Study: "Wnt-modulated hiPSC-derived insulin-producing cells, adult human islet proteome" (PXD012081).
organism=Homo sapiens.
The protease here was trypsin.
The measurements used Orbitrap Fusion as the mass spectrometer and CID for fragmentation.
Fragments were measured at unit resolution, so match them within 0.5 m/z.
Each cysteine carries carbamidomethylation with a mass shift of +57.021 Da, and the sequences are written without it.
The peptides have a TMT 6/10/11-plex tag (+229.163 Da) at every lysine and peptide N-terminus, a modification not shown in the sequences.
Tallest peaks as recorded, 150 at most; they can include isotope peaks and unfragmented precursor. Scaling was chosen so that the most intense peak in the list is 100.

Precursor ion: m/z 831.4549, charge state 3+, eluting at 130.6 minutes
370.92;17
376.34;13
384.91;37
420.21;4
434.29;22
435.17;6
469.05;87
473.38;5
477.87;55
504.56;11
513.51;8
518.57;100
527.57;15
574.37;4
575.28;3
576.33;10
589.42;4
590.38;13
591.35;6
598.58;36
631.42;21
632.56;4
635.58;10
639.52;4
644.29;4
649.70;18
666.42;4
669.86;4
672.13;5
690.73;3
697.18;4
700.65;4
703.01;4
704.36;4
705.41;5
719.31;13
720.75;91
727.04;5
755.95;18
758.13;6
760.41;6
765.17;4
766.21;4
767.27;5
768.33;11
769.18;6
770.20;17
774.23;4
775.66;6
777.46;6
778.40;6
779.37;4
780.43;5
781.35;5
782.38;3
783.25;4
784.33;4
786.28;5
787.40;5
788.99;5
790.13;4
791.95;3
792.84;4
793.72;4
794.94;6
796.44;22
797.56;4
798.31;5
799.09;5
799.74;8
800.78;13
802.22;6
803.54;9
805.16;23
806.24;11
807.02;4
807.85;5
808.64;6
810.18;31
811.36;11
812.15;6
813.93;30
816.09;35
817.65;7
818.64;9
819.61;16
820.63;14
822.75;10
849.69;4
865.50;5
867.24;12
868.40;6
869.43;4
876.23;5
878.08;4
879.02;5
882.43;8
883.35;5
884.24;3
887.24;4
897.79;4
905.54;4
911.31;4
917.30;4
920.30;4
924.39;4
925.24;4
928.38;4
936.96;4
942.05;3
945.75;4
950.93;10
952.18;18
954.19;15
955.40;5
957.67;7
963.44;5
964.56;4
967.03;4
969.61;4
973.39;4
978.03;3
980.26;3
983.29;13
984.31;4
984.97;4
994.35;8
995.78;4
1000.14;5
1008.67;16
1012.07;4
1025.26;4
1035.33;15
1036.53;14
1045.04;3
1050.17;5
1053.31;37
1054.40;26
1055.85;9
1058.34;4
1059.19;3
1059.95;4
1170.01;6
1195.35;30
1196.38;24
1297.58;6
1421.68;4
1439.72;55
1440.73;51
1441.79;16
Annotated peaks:
* 376.34 = y1
* 590.38 = y3
* 719.31 = y4
* 882.43 = y5
* 983.29 = y6
* 1195.35 = y8
* 598.58 = y8²⁺
* 1439.72 = y10
* 720.75 = y10²⁺
* 770.20 = y11²⁺
* 813.93 = y12²⁺
* 631.42 = b5
* 768.33 = b6
* 384.91 = b6²⁺
* 867.24 = b7
* 434.29 = b7²⁺
* 477.87 = b8²⁺
* 1053.31 = b9
* 527.57 = b9²⁺
* 1297.58 = b11
* 649.70 = b11²⁺
* 952.18 = b16²⁺
* 1008.67 = b17²⁺
* 950.93 = y15-H2O²⁺
* 591.35 = y3+i
* 632.56 = b5+i
* 769.18 = b6+i
* 868.40 = b7+i
* 883.35 = y5+i
* 984.31 = y6+i
* 1054.40 = b9+i
* 1196.38 = y8+i
* 1440.73 = y10+i
Rank 1: VTGSGHVSVPFPDTYEITK
Certainty: firm
Next best: none
Mods: only the fixed ones | Intensity explained: 43% | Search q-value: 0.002 | From protein: Signal peptidase complex subunit 3 (SPCS3, P61009) | Taxon: Homo sapiens | Order not shown by the fragments: V1-G5, P10-F11, P12-D13